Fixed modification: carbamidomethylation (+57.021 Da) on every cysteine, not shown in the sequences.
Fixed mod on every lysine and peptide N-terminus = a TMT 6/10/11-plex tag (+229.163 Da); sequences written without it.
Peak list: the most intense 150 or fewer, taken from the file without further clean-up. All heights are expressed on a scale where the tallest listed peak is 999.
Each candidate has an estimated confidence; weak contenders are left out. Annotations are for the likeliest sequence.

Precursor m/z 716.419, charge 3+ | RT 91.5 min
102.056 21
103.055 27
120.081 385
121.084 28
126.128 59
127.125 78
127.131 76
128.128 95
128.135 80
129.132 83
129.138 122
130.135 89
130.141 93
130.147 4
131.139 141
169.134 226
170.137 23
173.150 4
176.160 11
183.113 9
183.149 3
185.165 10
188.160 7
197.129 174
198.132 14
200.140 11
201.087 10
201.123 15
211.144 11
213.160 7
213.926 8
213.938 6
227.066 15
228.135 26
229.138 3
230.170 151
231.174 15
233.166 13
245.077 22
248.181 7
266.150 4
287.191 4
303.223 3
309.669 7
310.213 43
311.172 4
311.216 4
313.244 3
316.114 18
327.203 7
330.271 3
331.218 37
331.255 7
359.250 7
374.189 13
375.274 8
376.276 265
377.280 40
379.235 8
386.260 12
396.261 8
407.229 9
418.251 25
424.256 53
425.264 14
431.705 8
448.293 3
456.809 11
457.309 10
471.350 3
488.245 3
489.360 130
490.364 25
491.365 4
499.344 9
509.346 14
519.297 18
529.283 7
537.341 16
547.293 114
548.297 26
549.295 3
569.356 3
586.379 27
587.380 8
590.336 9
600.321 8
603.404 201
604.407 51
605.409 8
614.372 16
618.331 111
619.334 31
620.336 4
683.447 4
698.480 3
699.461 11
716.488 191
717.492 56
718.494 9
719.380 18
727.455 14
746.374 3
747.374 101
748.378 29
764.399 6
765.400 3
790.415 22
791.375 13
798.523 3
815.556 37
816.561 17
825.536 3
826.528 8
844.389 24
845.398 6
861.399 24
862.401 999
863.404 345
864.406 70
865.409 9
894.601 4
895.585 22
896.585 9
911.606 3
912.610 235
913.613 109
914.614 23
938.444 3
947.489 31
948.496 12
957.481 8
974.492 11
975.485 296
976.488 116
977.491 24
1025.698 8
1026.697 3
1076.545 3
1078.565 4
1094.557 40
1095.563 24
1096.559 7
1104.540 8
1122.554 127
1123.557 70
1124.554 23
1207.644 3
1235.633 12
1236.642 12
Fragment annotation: 102.06: imm(E), 120.08: imm(F), 121.08: imm(F) M+1, 126.13: tag reporter, 127.13: tag reporter, 127.13: tag reporter, 128.13: tag reporter, 128.14: tag reporter, 129.13: tag reporter, 129.14: tag reporter, 130.14: tag reporter, 130.14: tag reporter, 130.15: tag reporter, 131.14: tag reporter, 169.13: int PV-CO, 170.14: int PV-CO M+1, 183.15: int IP-CO, 185.17: int VL-CO, 197.13: int PV, 198.13: int PV M+1, 200.14: int LN-CO, 201.09: int EA, 211.14: int IP, 213.16: int VL, 227.07: int ED-H2O, 228.14: int LN, 229.14: int LN M+1, 230.17: cleaved tag, 231.17: cleaved tag M+1, 245.08: int ED, 303.22: a_1, 310.21: int IPV, 311.22: int IPV M+1, 316.11: int AED, 327.20: int VLN, 331.22: b_1, 359.25: y_1-NH3, 376.28: y_1, 377.28: y_1 M+1, 418.25: b_2, 424.26: int PVLN, 448.29: y_6-NH3^2+, 456.81: y_6^2+, 457.31: y_6^2+ M+1, 471.35: y_2-H2O, 489.36: y_2, 490.36: y_2 M+1, 491.37: y_2 M+2, 519.30: a_3, 529.28: b_3-H2O, 537.34: int PVLNI, 547.29: b_3, 548.30: b_3 M+1, 549.30: b_3 M+2, 586.38: y_3-NH3, 587.38: y_3-NH3 M+1, 590.34: a_4, 600.32: b_4-H2O, 603.40: y_3, 604.41: y_3 M+1, 605.41: y_3 M+2, 618.33: b_4, 619.33: b_4 M+1, 620.34: b_4 M+2, 698.48: y_4-H2O, 699.46: y_4-NH3, 719.38: a_5, 747.37: b_5, 748.38: b_5 M+1, 798.52: y_5-NH3, 815.56: y_5, 816.56: y_5 M+1, 844.39: b_6-H2O, 845.40: b_6-H2O M+1, 862.40: b_6, 863.40: b_6 M+1, 864.41: b_6 M+2, 865.41: b_6 M+3, 895.59: y_6-NH3, 896.59: y_6-NH3 M+1, 912.61: y_6, 913.61: y_6 M+1, 914.61: y_6 M+2, 947.49: a_7, 948.50: a_7 M+1, 957.48: b_7-H2O, 975.49: b_7, 976.49: b_7 M+1, 977.49: b_7 M+2, 1025.70: y_7, 1026.70: y_7 M+1, 1094.56: a_8, 1095.56: a_8 M+1, 1096.56: a_8 M+2, 1104.54: b_8-H2O, 1122.55: b_8, 1123.56: b_8 M+1, 1124.55: b_8 M+2, 1207.64: a_9, 1235.63: b_9, 1236.64: b_9 M+1
Potential peptides:
#1 TSEAEDIFIPVLNIK | 99%
Mods: only the fixed ones; Molecular formula: C93[13C]8H165N19[15N]2O29; Calculated monoisotopic mass: 2146.2291 Da; Explained intensity: 91%; Cleavages seen: 13 of 14; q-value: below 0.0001; From protein: Exopolyphosphatase PRUNE1 (Prune1, Q8BIW1); Position in protein: 45-59; Neutral mass: 2146.235 Da

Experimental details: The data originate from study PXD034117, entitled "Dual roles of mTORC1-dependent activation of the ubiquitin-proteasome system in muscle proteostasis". Origin (species): Mus musculus. Experimental condition: material: skeletal muscle. enzyme=trypsin. MS instrument: Q Exactive HF.